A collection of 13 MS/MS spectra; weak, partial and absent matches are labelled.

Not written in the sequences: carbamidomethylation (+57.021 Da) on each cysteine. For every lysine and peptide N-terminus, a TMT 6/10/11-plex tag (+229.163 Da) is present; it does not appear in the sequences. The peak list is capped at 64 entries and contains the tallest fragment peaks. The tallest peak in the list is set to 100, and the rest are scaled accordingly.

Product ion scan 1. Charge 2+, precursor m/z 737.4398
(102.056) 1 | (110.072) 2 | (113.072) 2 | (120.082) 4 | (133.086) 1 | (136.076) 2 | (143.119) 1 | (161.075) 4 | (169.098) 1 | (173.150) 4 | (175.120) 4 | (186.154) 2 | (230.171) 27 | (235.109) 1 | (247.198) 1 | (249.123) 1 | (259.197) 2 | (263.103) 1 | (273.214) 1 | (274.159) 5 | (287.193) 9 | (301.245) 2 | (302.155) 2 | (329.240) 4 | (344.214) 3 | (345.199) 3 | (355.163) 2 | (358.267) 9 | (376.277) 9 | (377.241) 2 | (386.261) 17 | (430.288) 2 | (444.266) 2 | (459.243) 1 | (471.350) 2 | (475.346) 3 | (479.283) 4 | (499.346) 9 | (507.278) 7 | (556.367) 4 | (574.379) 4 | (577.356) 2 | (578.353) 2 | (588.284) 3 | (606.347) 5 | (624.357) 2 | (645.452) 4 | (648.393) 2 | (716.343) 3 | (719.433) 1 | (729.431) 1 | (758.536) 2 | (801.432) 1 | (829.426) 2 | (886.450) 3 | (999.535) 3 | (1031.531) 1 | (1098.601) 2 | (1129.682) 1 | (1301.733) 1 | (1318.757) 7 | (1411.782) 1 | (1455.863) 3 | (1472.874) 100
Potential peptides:
#1 DNEQLGIVK | 0.90
Assignments:
y1: 376.277
y2: 475.346
y4: 645.452
y5: 758.536
y8: 1129.682
b1: 345.199
b2: 459.243
b3: 588.284
b4: 716.343
b5: 829.426
b6: 886.450
b7: 999.535
b8: 1098.601
y1-H2O: 358.267
a5: 801.432
Imm-E: 102.056
cleaved tag: 230.171

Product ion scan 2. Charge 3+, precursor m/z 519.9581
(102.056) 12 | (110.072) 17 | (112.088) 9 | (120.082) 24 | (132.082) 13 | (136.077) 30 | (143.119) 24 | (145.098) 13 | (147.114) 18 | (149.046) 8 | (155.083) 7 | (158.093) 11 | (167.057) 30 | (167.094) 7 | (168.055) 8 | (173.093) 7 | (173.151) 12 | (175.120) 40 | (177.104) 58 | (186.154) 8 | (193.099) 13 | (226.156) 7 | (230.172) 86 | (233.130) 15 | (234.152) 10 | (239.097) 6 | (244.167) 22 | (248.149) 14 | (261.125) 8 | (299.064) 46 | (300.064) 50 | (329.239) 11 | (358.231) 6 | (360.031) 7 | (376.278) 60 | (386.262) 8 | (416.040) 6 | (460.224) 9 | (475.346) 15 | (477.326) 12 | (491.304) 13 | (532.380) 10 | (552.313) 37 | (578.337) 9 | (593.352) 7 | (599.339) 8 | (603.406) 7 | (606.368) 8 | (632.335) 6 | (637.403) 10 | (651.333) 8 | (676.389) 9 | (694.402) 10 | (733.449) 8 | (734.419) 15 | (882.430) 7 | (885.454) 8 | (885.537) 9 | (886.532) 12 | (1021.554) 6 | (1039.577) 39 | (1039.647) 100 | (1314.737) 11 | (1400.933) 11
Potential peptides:
#1 QHGLSAEETK | 0.70
Assignments:
y1: 376.278
y2: 477.326
y3: 606.368
b1: 358.231
b2^2+: 248.149
b3: 552.313
b5-H2O: 734.419
Imm-E: 102.056
Imm-H: 110.072
cleaved tag: 230.172

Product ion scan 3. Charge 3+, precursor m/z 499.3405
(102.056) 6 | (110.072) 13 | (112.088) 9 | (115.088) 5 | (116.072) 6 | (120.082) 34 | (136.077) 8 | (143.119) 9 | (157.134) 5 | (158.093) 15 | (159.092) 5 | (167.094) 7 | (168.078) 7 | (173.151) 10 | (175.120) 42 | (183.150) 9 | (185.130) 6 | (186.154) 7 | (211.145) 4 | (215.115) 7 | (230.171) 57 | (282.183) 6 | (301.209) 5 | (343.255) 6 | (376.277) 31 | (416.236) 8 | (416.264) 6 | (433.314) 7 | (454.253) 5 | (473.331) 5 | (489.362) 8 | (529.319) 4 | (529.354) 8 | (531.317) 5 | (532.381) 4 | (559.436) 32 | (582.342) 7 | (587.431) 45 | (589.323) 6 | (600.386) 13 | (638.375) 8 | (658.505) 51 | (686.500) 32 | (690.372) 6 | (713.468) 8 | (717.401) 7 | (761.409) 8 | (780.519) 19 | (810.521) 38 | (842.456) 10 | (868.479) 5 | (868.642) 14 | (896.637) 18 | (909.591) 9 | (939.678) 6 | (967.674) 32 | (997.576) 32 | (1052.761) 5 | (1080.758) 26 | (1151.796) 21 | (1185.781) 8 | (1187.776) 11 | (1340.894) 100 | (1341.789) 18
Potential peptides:
#1 KVPLALALGR | 0.99
Assignments:
y1: 175.120
y4: 416.264
y6: 600.386
y7: 713.468
y8: 810.521
y9: 909.591
b1: 587.431
b2: 686.500
b4: 896.637
b5: 967.674
b6: 1080.758
b7: 1151.796
y1-NH3: 158.093
y2-NH3: 215.115
a1: 559.436
a2: 658.505
a4: 868.642
a5: 939.678
a6: 1052.761
int(LA-CO): 157.134
int(PL-CO): 183.150
int(LA): 185.130
int(PL): 211.145
int(PLA): 282.183
Imm-R-NH3: 112.088
cleaved tag: 230.171

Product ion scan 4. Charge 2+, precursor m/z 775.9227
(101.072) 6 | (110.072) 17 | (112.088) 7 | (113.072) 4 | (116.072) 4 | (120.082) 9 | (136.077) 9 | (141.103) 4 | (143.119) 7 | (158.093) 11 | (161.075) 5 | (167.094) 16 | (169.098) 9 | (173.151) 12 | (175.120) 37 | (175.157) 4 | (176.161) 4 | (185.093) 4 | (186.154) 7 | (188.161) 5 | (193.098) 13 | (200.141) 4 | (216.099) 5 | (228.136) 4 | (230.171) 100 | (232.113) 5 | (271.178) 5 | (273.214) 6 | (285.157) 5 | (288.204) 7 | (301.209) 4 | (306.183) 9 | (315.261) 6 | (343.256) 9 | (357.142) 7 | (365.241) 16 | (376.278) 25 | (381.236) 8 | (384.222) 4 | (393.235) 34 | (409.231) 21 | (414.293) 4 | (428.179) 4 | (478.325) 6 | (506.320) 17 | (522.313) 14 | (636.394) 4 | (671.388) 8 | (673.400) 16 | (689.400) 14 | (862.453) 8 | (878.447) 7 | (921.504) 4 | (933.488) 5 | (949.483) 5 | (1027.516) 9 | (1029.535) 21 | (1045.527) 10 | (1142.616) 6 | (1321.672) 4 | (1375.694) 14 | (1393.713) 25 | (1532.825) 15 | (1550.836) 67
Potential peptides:
#1 YLP(+15.99)SGDAVTNIR | 0.55
Assignments:
y1: 175.120
y2: 288.204
y6: 673.400
y10: 1045.527
b1: 393.235
b2: 506.320
b6: 878.447
b7: 949.483
y1-NH3: 158.093
y2-NH3: 271.178
y10-H2O: 1027.516
a1: 365.241
a2: 478.325
prec: 1550.836
Imm-R-NH3: 112.088
Imm-Y: 136.077
cleaved tag: 230.171

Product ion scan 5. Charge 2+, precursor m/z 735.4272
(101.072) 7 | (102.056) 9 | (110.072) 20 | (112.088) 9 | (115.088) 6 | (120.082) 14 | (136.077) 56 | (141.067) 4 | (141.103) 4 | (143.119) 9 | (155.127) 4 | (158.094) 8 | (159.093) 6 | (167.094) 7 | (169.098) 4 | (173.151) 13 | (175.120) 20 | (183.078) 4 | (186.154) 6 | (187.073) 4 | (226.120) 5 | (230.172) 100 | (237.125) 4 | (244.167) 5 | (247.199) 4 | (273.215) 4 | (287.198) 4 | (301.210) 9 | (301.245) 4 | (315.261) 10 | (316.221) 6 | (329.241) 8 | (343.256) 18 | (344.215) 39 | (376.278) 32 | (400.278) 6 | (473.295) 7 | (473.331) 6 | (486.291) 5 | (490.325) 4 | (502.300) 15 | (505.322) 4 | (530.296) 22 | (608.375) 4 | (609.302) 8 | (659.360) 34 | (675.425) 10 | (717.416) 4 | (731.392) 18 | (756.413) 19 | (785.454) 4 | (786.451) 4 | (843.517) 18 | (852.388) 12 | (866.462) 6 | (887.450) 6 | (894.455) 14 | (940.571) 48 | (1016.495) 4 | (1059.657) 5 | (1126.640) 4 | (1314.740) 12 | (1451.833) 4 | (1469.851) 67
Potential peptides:
#1 NWPPAGLEK | 0.99
Assignments:
y1: 376.278
y2: 505.322
y4: 675.425
y6: 843.517
y7: 940.571
b1: 344.215
b2: 530.296
a1: 316.221
a2: 502.300
prec: 1469.851
int(PAG): 226.120
Imm-E: 102.056
Imm-W: 159.093
cleaved tag: 230.172

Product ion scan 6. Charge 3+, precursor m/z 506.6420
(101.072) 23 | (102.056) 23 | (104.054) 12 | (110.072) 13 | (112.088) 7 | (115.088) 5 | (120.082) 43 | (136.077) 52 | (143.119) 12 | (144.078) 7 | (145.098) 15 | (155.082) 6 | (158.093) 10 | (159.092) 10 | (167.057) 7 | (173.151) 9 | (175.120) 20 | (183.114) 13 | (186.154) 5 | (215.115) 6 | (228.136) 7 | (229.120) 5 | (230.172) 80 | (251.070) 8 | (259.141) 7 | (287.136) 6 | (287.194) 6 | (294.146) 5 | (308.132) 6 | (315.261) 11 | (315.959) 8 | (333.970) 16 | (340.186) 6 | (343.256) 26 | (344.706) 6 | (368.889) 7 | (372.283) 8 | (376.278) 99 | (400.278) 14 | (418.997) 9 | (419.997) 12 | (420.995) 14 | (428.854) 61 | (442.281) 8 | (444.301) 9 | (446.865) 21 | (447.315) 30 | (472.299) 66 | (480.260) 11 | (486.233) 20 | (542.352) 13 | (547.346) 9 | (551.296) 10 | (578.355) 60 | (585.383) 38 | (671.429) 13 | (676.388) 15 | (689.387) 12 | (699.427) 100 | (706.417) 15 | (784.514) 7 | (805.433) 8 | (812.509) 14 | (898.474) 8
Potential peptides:
#1 LELNLQAMK | 0.98
Assignments:
y1: 376.278
y3: 578.355
y4: 706.417
b1: 343.256
b2: 472.299
b3: 585.383
b4: 699.427
b5: 812.509
y4-NH3: 689.387
a1: 315.261
a2: 444.301
a4: 671.429
a5: 784.514
Imm-Q: 101.072
Imm-E: 102.056
Imm-M: 104.054
cleaved tag: 230.172

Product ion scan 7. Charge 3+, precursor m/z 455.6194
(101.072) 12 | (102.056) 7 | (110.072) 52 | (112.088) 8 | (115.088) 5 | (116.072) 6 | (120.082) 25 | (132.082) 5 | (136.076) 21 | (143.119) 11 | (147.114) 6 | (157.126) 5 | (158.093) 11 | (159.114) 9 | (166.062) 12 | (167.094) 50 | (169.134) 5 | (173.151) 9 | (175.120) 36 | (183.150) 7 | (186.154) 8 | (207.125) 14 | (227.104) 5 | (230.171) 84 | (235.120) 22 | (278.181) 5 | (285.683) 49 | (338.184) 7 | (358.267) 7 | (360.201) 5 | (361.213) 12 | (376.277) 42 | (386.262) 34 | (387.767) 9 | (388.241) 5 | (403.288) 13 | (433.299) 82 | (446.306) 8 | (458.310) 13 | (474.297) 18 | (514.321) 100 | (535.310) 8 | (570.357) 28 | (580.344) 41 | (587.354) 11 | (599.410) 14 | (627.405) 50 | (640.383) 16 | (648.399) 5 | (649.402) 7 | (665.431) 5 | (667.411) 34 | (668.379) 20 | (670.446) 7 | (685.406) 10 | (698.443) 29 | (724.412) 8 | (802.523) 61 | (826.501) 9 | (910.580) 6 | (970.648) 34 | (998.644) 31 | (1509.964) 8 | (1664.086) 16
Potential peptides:
#1 GVQLAPHGK | 0.99
Assignments:
y1: 376.277
y2: 433.299
y3: 570.357
y3^2+: 285.683
y4: 667.411
b2: 386.262
b3: 514.321
b4: 627.405
b5: 698.443
y4-H2O: 649.402
y5-NH3^2+: 361.213
a2: 358.267
a4: 599.410
a5: 670.446
Imm-Q: 101.072
Imm-H: 110.072
cleaved tag: 230.171

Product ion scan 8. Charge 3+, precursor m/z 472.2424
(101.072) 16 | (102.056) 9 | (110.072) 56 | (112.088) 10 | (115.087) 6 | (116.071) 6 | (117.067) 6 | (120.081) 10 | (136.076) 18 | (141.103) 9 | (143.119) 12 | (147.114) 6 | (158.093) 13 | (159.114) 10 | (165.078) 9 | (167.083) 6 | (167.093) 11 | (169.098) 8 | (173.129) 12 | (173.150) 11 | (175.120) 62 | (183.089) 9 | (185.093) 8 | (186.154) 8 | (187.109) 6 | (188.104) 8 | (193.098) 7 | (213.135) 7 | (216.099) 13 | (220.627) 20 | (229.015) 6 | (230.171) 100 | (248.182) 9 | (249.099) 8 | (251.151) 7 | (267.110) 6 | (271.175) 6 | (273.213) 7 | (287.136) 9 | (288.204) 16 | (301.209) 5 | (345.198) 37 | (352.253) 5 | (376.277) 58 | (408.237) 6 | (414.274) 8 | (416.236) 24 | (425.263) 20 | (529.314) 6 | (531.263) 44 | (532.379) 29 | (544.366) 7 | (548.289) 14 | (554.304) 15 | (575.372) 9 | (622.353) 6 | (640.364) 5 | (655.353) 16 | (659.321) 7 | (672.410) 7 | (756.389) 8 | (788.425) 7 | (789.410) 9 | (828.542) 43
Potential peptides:
#1 N(+0.98)ADQTTEHLR | 0.99
Assignments:
y1: 175.120
y2: 288.204
y3: 425.263
y3^2+: 213.135
y4: 554.304
y5: 655.353
b1: 345.198
b2: 416.236
b3: 531.263
b4: 659.321
y1-NH3: 158.093
y2-NH3: 271.175
y3-NH3: 408.237
Imm-Q: 101.072
Imm-E: 102.056
Imm-H: 110.072
Imm-R-NH3: 112.088
cleaved tag: 230.171

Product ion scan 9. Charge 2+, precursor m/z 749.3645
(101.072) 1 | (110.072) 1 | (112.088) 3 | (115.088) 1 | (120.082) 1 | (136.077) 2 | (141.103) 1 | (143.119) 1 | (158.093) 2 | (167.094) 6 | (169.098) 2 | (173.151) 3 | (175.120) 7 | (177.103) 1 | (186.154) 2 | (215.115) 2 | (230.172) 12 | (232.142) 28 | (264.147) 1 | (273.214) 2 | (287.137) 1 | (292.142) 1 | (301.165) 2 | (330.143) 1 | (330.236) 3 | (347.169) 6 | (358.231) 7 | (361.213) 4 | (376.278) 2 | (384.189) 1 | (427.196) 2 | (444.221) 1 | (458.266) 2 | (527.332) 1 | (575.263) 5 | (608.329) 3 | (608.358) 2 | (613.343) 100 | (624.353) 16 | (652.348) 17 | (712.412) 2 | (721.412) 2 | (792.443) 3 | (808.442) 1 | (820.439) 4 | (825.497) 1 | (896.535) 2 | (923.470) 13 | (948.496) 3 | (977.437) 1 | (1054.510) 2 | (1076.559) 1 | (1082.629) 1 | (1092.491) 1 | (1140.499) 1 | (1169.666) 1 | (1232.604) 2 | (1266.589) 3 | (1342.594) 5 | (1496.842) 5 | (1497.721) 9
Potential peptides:
#1 QYSLSDMPN(+0.98)GR | 0.99
Assignments:
y1: 175.120
y2: 232.142
y3: 347.169
y4: 444.221
y5: 575.263
y9: 977.437
y10: 1140.499
b1: 358.231
b3: 608.329
b4: 721.412
b5: 808.442
b6: 923.470
b7: 1054.510
b9: 1266.589
y1-NH3: 158.093
y2-NH3: 215.115
y3-NH3: 330.143
y4-NH3: 427.196
a1: 330.236
prec: 1497.721
Imm-Q: 101.072
Imm-R-NH3: 112.088
Imm-Y: 136.077
cleaved tag: 230.172

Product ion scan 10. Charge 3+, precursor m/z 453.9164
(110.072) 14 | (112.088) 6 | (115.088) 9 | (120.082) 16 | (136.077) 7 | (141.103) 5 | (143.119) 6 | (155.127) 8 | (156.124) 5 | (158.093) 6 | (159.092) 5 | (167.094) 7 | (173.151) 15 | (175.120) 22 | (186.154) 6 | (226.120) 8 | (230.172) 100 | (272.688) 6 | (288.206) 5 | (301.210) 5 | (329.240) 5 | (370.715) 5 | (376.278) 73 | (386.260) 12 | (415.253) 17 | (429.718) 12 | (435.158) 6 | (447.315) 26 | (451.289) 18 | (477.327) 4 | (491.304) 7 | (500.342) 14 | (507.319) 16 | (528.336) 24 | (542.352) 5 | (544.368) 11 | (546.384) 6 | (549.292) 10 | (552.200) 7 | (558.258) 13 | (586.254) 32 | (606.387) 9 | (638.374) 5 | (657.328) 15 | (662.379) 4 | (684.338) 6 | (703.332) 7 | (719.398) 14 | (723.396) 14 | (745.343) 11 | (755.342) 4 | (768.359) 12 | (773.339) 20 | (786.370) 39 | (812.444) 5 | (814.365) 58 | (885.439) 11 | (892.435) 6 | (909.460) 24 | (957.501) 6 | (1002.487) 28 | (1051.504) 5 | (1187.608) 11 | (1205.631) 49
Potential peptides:
#1 FGNVEVAK and a calcium ion in place of two protons (+37.947 Da), position not fixed by the fragments | 0.90
Assignments:
y1: 376.278
y2: 447.315
y3: 546.384
y5: 812.444
b5: 814.365
y6-NH3: 909.460
a5: 786.370
Imm-F: 120.082
cleaved tag: 230.172

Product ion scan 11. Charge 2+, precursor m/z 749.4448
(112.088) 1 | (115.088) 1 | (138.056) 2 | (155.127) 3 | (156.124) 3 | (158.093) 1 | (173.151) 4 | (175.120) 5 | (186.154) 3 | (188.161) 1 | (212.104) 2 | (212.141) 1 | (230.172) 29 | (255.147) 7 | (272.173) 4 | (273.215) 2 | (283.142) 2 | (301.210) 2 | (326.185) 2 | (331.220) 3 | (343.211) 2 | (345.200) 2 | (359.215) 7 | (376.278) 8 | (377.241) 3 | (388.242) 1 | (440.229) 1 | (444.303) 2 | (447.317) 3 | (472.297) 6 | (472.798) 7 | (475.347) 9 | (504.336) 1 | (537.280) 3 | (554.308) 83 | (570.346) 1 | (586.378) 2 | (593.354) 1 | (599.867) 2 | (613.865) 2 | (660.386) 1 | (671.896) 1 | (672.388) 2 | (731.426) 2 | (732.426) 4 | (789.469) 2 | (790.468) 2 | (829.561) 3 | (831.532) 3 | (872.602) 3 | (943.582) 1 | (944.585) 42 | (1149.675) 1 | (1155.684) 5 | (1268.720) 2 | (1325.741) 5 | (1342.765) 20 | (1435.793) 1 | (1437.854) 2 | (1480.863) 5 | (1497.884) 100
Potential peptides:
#1 EIKDPNAPR | 0.99
Assignments:
y1: 175.120
y2: 272.173
y3: 343.211
y5: 554.308
y8^2+: 570.346
b1: 359.215
b2: 472.297
b3: 829.561
b4: 944.585
b4^2+: 472.798
b6: 1155.684
b7^2+: 613.865
y1-NH3: 158.093
y2-NH3: 255.147
y3-NH3: 326.185
y4-NH3: 440.229
y5-NH3: 537.280
a1: 331.220
a2: 444.303
prec: 1497.884
int(PN): 212.104
int(PNA): 283.142
int(IKD): 586.378
Imm-R-NH3: 112.088
cleaved tag: 230.172

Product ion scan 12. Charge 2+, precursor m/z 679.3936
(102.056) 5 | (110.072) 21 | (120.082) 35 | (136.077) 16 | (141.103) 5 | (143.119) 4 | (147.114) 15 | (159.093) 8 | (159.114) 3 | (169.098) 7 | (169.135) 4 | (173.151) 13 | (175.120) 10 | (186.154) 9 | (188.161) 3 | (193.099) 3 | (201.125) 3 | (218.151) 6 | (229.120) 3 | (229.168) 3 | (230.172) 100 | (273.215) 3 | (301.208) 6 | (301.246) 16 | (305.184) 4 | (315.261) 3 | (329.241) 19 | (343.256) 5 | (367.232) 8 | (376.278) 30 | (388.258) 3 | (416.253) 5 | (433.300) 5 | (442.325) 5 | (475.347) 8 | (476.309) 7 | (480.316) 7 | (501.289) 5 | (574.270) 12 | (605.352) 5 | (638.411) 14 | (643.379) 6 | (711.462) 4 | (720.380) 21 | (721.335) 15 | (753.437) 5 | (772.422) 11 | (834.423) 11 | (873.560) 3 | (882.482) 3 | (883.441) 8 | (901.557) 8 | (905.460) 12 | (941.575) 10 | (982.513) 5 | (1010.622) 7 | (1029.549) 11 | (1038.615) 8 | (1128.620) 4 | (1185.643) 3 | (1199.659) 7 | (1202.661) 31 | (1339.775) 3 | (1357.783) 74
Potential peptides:
#1 VFEDYVK | 0.99
Assignments:
y1: 376.278
y2: 475.347
y3: 638.411
y4: 753.437
y5: 882.482
y6: 1029.549
b1: 329.241
b2: 476.309
b3: 605.352
b4: 720.380
b5: 883.441
b6: 982.513
a1: 301.246
prec: 1357.783
Imm-E: 102.056
Imm-F: 120.082
Imm-Y: 136.077
cleaved tag: 230.172

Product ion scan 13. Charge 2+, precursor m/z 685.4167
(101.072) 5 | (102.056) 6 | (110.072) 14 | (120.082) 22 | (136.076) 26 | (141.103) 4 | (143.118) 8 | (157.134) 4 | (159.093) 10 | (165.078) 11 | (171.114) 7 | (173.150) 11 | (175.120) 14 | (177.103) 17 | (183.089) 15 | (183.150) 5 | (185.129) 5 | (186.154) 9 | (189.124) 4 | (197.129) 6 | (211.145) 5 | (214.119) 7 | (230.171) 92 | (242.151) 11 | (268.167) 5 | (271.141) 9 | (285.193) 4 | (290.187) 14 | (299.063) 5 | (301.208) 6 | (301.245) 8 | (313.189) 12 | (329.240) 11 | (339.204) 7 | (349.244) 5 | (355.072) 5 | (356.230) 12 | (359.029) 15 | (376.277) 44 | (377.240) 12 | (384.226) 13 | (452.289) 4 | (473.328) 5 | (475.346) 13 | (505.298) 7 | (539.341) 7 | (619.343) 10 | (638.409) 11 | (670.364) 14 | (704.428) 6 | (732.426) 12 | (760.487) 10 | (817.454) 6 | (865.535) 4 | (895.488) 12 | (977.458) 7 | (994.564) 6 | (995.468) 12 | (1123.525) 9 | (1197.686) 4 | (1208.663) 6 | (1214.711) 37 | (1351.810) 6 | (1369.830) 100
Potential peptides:
#1 FQNLYVK | 0.99
Assignments:
y1: 376.277
y2: 475.346
y3: 638.409
y5: 865.535
b1: 377.240
b2: 505.298
b3: 619.343
b4: 732.426
b5: 895.488
b6: 994.564
a1: 349.244
a4: 704.428
prec: 1369.830
Imm-Q: 101.072
Imm-F: 120.082
Imm-Y: 136.076
cleaved tag: 230.171

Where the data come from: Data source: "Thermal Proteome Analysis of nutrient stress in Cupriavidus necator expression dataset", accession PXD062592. This one is from Cupriavidus necator H16. Protein digestion was performed with trypsin. Recorded on Q Exactive. Fragment m/z values are singly charged equivalents where a charge could be assigned, and as recorded otherwise.